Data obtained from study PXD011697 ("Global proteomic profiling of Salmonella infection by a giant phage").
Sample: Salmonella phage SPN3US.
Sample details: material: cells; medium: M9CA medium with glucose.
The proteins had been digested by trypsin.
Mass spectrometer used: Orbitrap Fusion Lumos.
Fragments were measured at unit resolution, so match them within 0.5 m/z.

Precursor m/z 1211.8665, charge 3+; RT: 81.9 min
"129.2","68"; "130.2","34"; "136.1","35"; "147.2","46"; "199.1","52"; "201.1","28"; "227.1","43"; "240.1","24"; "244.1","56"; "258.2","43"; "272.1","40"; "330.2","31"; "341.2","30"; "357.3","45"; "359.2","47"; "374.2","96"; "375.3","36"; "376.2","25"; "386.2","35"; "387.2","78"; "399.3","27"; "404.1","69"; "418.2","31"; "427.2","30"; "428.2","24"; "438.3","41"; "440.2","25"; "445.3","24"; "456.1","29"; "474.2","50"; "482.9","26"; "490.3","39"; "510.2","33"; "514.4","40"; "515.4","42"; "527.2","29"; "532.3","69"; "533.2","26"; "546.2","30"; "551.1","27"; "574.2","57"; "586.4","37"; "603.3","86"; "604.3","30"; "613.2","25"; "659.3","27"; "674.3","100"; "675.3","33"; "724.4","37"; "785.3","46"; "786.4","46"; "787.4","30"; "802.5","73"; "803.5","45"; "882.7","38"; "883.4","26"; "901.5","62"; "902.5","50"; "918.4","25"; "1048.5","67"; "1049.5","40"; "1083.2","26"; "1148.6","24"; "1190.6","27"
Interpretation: SGVDDPEM[Oxidation]AEIAEEC[Carbamidomethyl]KQEC[Carbamidomethyl]YDLFVQAAQQEK
Estimated confidence: very likely, 90%
Mass error: +5.1 ppm; Explained intensity: 38%; Bonds covered: 12 of 30; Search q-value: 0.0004; Observed mass: 3632.578 Da
Annotation: Imm-Y at 136.1, y1 at 147.2, b3 at 244.1, b4-H2O at 341.2, b4 at 359.2, y3 at 404.1, b5-H2O at 456.1, b5 at 474.2, y4 at 532.3, y4 isotope at 533.2, y5 at 603.3, y5 isotope at 604.3, y6 at 674.3, y6 isotope at 675.3, y7 at 802.5, y7 isotope at 803.5, y8 at 901.5, b9 at 918.4, y9 at 1048.5, y9 isotope at 1049.5